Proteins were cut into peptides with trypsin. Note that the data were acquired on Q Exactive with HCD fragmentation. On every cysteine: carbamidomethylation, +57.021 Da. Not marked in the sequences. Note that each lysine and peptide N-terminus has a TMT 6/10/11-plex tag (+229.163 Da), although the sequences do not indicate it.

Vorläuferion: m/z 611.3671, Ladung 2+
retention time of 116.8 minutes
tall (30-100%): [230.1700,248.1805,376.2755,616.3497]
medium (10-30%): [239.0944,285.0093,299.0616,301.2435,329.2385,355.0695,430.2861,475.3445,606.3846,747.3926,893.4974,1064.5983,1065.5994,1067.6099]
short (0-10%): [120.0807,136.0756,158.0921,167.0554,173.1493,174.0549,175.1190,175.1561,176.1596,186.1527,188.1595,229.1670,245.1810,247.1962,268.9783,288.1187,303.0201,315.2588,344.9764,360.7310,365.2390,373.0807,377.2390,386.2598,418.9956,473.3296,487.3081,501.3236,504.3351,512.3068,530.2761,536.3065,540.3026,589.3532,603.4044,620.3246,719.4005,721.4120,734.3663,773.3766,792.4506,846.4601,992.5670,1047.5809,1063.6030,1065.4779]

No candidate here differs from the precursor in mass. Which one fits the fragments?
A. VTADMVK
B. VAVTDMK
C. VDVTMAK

VTADMVK, labeled A. b and y ions that find a matching peak: 12 for A, 4 for B and 4 for C.

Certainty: high
What each peak is: 230.17 = cleaved tag, 288.12 = internal TAD, 301.24 = a1, 329.24 = b1, 376.28 = y1, 430.29 = b2, 473.33 = a3, 475.34 = y2, 501.32 = b3, 589.35 = y3-NH3, 606.38 = y3, 616.35 = b4, 719.40 = a5, 721.41 = y4, 747.39 = b5, 792.45 = y5, 846.46 = b6, 893.50 = y6